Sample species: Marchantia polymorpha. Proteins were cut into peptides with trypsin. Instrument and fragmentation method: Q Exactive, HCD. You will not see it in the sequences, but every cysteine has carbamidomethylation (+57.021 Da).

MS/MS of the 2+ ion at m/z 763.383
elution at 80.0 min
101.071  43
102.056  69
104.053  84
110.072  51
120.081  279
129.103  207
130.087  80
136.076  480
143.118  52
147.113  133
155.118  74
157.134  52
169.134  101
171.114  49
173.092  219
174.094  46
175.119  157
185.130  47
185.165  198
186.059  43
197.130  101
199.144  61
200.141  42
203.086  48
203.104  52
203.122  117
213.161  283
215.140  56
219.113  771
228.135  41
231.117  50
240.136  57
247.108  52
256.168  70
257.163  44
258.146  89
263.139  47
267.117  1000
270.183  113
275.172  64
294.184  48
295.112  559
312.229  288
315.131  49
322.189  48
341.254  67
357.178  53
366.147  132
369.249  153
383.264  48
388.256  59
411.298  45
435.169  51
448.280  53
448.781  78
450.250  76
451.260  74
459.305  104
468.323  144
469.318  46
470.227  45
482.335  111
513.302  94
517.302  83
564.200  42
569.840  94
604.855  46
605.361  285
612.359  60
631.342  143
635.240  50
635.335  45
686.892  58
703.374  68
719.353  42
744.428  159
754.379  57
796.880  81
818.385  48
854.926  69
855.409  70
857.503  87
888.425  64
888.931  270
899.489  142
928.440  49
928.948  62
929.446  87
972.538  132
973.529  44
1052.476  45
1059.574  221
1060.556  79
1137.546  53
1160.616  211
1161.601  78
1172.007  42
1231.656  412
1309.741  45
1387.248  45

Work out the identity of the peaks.
y1 147.11
y2 275.17
y3 388.26
y4 517.30
y5 631.34
y6 744.43
y7 857.50
y8 972.54
y9 1059.57
y10 1160.62
y11 1231.66
b2 295.11
b3 366.15
y1-H2O 129.10
y1-NH3 130.09
y2-H2O 257.16
y2-NH3 258.15
a2 267.12
prec-H2O^2 754.38
internal LNE 357.18
immonium Q 101.07
immonium E 102.06
immonium M 104.05
immonium Y 136.08

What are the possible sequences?
1. YMATSDLLNELQK 99%

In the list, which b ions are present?
b2 and b3.

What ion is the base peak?
The identity of the m/z 267.117 peak is a2: the first 2 residues (YM), charge 1+, minus CO.

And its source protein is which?
Cullin-associated NEDD8-dissociated protein 1 (Mp_1g02440, A0AAF6AKQ6), residues 22 to 34 (not unique: other genes encoding it, 1).